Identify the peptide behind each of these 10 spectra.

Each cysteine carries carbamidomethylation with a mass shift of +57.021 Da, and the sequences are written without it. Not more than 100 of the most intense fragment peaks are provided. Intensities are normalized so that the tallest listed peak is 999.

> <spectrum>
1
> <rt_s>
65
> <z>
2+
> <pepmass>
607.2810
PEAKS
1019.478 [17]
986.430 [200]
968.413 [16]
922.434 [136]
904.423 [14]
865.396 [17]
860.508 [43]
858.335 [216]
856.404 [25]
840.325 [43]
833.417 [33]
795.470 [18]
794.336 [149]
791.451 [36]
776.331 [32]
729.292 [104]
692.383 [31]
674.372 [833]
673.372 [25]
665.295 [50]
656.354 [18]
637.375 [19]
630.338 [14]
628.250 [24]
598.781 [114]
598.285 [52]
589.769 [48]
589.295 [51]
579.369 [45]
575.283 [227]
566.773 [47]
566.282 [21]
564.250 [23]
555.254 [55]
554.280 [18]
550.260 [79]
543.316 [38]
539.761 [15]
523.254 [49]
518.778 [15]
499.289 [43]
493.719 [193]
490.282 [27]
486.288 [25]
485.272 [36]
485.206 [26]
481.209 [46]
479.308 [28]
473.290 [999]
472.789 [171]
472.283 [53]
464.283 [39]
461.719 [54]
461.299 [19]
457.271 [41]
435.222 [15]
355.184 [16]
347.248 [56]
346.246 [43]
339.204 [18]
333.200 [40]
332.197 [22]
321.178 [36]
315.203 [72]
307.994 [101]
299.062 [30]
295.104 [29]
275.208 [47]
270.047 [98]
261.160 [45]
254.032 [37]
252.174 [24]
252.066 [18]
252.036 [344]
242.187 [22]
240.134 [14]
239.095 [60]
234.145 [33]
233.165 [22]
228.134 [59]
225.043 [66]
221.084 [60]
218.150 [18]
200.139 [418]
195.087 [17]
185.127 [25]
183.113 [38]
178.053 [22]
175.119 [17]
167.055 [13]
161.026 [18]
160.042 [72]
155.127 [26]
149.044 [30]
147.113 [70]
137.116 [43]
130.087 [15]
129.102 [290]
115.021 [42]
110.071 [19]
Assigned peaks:
a2 200.14
y1-H2O 129.10
prec-CH4SO++ 575.28
y7 858.34
y8 986.43
y8++ 493.72
y7-CH4SO 794.34
y8-CH4SO 922.43
y6 729.29
y9++ 550.26
y1 147.11
b2 228.13
y8-CH4SO++ 461.72
y6-CH4SO 665.30
y4 481.21
y7-H2O 840.33
y3 321.18
b4 485.27
y2 234.15
y8-NH3++ 485.21
y5 628.25
y5-CH4SO 564.25
b3-NH3 339.20
y8-H2O 968.41
y1-NH3 130.09
Peptide: NLKETM(+15.99)CSSK
ID confidence: 0.99

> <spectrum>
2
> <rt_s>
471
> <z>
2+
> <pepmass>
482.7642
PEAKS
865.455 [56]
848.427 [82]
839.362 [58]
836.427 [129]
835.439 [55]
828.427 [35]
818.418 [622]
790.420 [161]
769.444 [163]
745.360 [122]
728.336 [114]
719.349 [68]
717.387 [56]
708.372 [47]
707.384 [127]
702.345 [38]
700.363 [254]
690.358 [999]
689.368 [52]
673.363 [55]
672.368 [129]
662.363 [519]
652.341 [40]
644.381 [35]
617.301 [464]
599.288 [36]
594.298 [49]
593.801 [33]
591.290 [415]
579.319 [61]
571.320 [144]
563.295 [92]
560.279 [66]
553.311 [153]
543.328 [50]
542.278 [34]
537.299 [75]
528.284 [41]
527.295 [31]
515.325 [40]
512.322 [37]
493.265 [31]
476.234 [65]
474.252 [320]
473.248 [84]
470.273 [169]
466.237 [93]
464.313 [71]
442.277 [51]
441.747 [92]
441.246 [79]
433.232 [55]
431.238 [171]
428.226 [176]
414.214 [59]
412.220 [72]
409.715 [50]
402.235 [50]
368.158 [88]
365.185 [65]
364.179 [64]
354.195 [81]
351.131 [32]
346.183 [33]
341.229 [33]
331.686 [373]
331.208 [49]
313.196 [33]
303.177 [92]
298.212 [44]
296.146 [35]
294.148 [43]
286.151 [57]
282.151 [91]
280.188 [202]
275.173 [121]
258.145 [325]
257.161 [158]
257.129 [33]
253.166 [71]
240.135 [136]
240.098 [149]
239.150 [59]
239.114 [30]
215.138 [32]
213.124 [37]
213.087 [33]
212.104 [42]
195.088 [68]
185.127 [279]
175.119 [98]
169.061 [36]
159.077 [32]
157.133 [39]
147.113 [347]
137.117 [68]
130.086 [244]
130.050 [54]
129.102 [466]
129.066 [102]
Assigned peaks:
b6 690.36
b7 818.42
a6 662.36
a2 129.10
b5 591.29
y1 147.11
y2-NH3 258.15
prec-NH3++ 474.25
y1-NH3 130.09
b4 428.23
y6-H2O 790.42
y2-H2O 257.16
y2 275.17
a5 563.30
y7-NH3 848.43
y4 537.30
y7 865.46
y7++ 433.23
b7++ 409.72
b5++ 296.15
b3 313.20
Peptide: VGRDYVQK
ID confidence: 0.99

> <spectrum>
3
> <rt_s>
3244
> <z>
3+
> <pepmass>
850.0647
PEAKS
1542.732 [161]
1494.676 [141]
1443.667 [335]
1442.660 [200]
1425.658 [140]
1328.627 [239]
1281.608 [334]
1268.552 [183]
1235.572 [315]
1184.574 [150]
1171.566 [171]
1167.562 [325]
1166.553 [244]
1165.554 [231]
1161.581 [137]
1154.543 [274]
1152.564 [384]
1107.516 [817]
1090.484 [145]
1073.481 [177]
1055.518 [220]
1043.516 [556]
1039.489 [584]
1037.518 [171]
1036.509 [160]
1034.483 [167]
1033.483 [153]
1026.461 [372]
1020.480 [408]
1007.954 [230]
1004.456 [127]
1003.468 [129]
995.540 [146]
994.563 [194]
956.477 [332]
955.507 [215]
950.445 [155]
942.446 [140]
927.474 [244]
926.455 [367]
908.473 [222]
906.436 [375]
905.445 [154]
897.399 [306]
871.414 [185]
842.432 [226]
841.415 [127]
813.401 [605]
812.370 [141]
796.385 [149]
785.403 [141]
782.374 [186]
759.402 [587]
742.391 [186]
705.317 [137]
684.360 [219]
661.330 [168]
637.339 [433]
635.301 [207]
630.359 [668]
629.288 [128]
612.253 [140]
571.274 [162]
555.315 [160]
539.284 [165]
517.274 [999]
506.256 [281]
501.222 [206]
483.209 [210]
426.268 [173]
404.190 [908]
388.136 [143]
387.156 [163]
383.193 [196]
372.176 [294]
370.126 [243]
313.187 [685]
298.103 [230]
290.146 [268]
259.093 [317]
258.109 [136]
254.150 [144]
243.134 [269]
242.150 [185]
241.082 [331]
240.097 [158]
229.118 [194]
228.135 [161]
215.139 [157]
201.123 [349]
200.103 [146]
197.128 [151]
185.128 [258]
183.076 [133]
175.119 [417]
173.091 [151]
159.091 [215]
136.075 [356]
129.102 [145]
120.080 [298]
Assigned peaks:
y4 517.27
y3 404.19
y9 1107.52
b3 313.19
y5 630.36
b7 813.40
y6 759.40
y9-CH4SO 1043.52
y1 175.12
y8 1020.48
y7 906.44
y8-CH4SO 956.48
b10-H2O isotope 1167.56
y10 1235.57
int(LEE) 372.18
y2 290.15
b2 185.13
b10-H2O 1166.55
int(EEE-H2O) 370.13
b8-H2O 908.47
b9 1055.52
b6 684.36
int(LEEE) 501.22
b4 426.27
b9-H2O 1037.52
y10-CH4SO 1171.57
b5 555.32
b10 1184.57
y9-NH3 1090.48
int(EEE) 388.14
y20+++ 812.37
a7 785.40
Peptide: IAQLEEELEEEQSNM(+15.99)ELLNDR
ID confidence: 0.99

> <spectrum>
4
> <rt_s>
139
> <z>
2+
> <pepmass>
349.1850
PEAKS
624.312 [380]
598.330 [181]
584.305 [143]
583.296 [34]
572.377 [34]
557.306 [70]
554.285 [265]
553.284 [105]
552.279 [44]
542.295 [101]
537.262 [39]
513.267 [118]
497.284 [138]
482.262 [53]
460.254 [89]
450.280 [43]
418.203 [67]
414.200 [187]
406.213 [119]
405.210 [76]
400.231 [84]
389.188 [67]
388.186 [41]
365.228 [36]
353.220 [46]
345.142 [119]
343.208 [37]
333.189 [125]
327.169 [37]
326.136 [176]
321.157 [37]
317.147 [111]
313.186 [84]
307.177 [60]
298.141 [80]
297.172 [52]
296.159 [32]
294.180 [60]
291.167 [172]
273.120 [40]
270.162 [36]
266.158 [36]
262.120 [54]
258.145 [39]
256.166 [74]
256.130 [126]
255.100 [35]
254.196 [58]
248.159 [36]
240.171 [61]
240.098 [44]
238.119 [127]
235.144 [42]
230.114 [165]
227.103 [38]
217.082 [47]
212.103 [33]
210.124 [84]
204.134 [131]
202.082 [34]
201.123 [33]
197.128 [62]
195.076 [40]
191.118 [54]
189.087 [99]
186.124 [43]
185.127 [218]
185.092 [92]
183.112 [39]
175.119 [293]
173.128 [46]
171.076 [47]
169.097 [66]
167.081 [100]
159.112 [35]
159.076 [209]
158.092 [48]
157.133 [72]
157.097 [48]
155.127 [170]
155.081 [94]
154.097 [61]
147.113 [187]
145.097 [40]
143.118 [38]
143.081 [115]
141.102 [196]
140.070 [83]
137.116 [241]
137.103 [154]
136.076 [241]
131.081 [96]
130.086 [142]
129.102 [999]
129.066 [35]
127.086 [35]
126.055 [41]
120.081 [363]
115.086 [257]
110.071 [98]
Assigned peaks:
y1 175.12
y5 497.28
y4 400.23
b3 298.14
y1-NH3 158.09
y3 343.21
Peptide: EAPGAPR
ID confidence: 0.90

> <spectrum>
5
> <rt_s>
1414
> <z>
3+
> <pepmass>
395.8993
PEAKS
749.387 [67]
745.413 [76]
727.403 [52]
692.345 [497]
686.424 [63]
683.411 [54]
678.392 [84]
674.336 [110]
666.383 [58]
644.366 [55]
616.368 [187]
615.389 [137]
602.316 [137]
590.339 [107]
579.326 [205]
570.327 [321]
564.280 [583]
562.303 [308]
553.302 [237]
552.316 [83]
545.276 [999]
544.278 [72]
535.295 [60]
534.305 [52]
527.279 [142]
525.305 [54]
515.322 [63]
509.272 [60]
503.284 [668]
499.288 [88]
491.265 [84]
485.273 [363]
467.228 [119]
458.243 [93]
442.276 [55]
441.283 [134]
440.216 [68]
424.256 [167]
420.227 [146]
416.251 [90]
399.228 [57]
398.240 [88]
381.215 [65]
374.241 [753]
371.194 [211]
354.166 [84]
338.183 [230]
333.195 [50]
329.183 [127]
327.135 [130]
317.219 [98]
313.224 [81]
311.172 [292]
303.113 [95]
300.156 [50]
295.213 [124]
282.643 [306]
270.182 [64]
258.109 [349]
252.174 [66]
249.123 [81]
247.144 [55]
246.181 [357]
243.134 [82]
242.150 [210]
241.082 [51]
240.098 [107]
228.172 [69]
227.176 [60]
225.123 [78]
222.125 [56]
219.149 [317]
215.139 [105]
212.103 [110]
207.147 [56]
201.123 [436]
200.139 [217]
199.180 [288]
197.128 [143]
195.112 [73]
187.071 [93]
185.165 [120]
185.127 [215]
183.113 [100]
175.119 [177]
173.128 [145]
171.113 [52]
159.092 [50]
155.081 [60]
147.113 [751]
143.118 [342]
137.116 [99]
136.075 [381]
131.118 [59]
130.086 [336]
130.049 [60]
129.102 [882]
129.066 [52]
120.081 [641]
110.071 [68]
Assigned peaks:
y1-H2O 129.10
y4 374.24
y1 147.11
y5 503.28
y5-H2O 485.27
y2 246.18
int(EGA) 258.11
y1-NH3 130.09
b5 570.33
b5-NH3 553.30
b2 200.14
int(LQE) 371.19
y6 616.37
b4-NH3 424.26
b4 441.28
b3-H2O 295.21
int(EGA-H2O) 240.10
b2-NH3 183.11
y3 317.22
int(KLQE) 499.29
b5-H2O 552.32
b3 313.22
y7 745.41
y2-H2O 228.17
b6-NH3 666.38
b6 683.41
y7-H2O 727.40
int(LEG) 300.16
Peptide: AKLQELEGAVK
ID confidence: 0.99

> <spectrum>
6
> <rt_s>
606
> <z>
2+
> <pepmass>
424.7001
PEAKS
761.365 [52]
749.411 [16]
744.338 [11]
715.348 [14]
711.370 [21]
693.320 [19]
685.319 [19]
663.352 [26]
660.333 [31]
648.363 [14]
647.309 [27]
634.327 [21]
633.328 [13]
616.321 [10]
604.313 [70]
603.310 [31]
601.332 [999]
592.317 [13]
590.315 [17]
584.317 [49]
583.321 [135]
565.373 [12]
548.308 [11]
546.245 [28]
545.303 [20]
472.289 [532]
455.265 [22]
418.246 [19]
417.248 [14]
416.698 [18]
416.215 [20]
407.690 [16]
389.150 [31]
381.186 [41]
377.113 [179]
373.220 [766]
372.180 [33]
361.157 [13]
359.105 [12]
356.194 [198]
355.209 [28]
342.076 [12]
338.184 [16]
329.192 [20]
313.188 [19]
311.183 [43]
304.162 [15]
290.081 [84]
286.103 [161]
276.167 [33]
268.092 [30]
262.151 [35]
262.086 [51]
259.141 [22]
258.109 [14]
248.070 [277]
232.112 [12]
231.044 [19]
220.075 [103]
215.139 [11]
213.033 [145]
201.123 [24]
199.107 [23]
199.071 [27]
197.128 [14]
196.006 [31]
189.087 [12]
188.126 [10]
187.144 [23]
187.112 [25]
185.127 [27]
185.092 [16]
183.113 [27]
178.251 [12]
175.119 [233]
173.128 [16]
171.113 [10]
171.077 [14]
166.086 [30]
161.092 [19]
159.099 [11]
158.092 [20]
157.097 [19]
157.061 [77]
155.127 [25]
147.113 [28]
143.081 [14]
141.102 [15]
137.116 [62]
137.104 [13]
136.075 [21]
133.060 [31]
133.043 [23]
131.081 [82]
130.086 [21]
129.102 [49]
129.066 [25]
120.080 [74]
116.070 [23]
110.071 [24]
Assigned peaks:
y5 601.33
y3 373.22
y4 472.29
b2 248.07
y1 175.12
y3-NH3 356.19
b3 377.11
y5-H2O 583.32
a2 220.08
int(CE) 290.08
y6 761.37
int(CE-CO) 262.09
y6++ 381.19
y2 276.17
y6-H2O++ 372.18
int(CEV) 389.15
y3-H2O 355.21
imm C(cam) 133.04
int(PT) 199.11
y4-NH3 455.27
y2-NH3 259.14
y1-NH3 158.09
int(VP) 197.13
b3-H2O 359.11
y6-NH3 744.34
int(PT-CO) 171.11
Peptide: SCEVPTR
ID confidence: 0.99

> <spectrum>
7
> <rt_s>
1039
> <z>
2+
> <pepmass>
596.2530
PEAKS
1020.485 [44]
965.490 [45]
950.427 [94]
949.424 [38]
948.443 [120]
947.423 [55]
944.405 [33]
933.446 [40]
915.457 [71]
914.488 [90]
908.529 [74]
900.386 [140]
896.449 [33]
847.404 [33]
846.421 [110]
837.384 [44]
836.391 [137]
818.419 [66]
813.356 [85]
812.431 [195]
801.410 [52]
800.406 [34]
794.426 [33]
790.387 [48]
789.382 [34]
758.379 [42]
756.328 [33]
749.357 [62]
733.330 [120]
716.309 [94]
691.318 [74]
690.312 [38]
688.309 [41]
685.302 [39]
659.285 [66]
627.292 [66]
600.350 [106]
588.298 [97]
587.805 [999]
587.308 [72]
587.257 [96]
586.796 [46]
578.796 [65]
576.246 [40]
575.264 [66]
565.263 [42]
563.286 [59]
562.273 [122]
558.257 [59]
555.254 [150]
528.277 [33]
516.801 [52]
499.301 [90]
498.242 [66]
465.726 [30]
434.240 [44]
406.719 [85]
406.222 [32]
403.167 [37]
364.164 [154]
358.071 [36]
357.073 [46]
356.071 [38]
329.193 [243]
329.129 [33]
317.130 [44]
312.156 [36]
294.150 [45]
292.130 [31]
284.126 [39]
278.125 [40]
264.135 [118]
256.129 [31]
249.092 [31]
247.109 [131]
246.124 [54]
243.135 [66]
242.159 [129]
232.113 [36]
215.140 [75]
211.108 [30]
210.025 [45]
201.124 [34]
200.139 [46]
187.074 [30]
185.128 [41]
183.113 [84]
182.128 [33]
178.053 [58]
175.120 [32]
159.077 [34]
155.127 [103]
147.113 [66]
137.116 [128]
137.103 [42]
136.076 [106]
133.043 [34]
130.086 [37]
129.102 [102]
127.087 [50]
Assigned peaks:
y8 900.39
a2 264.14
imm Y 136.08
y1-H2O 129.10
prec-H2O++ 587.26
y7 813.36
y1 147.11
y5 627.29
y4 498.24
y5-CH4SO 563.29
y2 294.15
y4-CH4SO 434.24
y1-NH3 130.09
y6 756.33
b2 292.13
Peptide: QYSGEEGFM(+15.99)K
ID confidence: 0.90

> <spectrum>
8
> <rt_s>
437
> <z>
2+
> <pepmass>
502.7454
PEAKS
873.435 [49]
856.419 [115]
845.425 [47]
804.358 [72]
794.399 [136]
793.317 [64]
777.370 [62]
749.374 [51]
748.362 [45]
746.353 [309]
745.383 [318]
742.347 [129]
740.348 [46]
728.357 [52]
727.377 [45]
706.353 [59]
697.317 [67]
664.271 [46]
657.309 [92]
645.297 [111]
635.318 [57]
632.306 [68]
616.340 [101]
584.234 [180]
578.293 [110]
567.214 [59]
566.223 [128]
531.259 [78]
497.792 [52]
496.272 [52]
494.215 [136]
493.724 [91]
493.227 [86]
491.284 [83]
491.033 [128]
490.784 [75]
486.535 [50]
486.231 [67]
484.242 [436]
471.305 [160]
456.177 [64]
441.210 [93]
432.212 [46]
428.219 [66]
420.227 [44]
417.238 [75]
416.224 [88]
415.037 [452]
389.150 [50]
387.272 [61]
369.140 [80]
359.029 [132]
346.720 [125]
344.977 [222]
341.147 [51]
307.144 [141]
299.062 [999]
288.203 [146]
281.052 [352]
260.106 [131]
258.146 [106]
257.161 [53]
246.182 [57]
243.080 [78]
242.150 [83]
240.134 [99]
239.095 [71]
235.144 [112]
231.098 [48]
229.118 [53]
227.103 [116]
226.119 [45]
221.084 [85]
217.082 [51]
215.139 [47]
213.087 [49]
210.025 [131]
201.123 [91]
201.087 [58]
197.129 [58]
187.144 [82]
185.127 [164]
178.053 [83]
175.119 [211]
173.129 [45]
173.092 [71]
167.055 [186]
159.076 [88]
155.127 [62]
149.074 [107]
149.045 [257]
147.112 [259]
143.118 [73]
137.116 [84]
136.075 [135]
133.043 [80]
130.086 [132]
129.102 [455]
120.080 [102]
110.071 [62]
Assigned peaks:
y1-H2O 129.10
y6 745.38
y1 147.11
y1-NH3 130.09
b2 260.11
y7-NH3 856.42
y2-NH3 258.15
y5 616.34
b2-NH3 243.08
y4-NH3 486.23
y7-H2O++ 428.22
y2-H2O 257.16
y6-NH3 728.36
b3 389.15
y7 873.44
y6-H2O 727.38
Peptide: MQEINNQK
ID confidence: 0.90

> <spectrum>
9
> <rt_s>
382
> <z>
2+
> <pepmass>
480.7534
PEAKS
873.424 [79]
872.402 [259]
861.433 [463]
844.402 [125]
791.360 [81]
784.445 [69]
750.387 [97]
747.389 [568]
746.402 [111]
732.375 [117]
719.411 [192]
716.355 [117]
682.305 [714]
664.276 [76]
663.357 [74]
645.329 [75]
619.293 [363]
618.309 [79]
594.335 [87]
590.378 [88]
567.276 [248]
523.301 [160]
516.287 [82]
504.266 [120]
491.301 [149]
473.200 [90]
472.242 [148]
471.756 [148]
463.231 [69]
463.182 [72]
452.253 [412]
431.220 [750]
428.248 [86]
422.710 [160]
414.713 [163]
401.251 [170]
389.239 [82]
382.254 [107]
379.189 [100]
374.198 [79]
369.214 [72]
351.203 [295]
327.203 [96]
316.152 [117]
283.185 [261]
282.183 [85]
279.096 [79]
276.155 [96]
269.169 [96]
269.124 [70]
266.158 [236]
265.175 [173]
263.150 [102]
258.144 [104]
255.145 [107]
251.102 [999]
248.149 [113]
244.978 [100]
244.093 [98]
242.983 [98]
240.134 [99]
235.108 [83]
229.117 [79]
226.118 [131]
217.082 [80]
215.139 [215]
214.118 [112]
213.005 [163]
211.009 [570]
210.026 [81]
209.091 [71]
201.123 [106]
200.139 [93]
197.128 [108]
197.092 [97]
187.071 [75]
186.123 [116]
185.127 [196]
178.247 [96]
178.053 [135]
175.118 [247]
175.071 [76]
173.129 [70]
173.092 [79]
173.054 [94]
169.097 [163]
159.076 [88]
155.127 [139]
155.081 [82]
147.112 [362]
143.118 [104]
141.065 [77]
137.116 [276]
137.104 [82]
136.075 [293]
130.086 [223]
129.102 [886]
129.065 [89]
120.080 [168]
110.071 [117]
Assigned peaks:
y1-H2O 129.10
y7++ 431.22
y6 747.39
y7 861.43
y1 147.11
y1-NH3 130.09
y7-NH3++ 422.71
prec-NH3++ 472.24
y7-NH3 844.40
a2 186.12
b2 214.12
y2-H2O 258.14
b2-NH3 197.09
y2 276.16
b4 428.25
y6++ 374.20
Peptide: VNTLQEEK
ID confidence: 0.85
Competing matches: another sequence or form - 0.15

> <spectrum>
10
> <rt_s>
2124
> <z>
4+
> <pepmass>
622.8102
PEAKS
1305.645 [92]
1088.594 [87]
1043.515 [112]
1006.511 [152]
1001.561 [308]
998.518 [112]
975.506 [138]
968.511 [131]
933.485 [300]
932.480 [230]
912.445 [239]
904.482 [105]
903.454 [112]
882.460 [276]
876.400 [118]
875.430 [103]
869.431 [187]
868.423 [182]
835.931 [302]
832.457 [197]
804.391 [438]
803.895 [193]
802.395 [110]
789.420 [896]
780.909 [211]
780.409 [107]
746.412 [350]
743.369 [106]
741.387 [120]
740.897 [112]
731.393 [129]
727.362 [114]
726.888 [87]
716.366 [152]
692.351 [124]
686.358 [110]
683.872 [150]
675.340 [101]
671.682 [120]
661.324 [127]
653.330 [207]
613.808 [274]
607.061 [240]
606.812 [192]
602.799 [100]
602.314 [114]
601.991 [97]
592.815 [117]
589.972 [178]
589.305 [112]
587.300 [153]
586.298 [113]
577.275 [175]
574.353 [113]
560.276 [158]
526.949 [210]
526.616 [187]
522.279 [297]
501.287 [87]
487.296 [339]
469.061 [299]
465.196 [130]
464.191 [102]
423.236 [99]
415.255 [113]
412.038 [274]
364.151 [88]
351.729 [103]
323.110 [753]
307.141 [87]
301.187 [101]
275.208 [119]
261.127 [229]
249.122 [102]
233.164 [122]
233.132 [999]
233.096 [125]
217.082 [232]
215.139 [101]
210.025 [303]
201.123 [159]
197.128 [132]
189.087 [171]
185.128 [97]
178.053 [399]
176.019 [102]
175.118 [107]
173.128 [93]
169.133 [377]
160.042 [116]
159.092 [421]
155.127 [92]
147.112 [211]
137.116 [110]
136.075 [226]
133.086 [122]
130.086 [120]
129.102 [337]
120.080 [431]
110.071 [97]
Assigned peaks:
a2 233.13
y14++ 789.42
imm F 120.08
imm W 159.09
y1-H2O 129.10
y9 1001.56
y15++ 882.46
prec-CH4SO++++ isotope 607.06
b2 261.13
y1 147.11
y14-NH3++ 780.91
y14+++ isotope 526.95
prec-CH4SO++++ 606.81
y14+++ 526.62
int(PNHDL) 577.28
b5-CH4SO 560.28
y17++ 1006.51
y12++ 683.87
b2-CH4SO 197.13
int(SEFT) 465.20
b6-CH4SO 661.32
y1-NH3 130.09
y2 275.21
y5 574.35
y13++ 740.90
y14-H2O++ 780.41
y19+++ 743.37
y6++ 351.73
int(PNHD) 464.19
imm H 110.07
int(SEF) 364.15
y9++ 501.29
Peptide: M(+15.99)ISEFTWPNHDLPSDKEAVKK
ID confidence: 0.99

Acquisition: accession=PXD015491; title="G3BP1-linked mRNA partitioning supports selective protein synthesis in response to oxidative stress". The sample was sourced from Homo sapiens. Recorded for this sample: strain: PC-3; material: cells; extract: streptavidin pull-down of APEX-biotinylated proteins; silac mix: light empty-vector APEX control and heavy APEX-G3BP1. Protease used: trypsin. Instrument used: Orbitrap Fusion Lumos. Fragmentation used: HCD.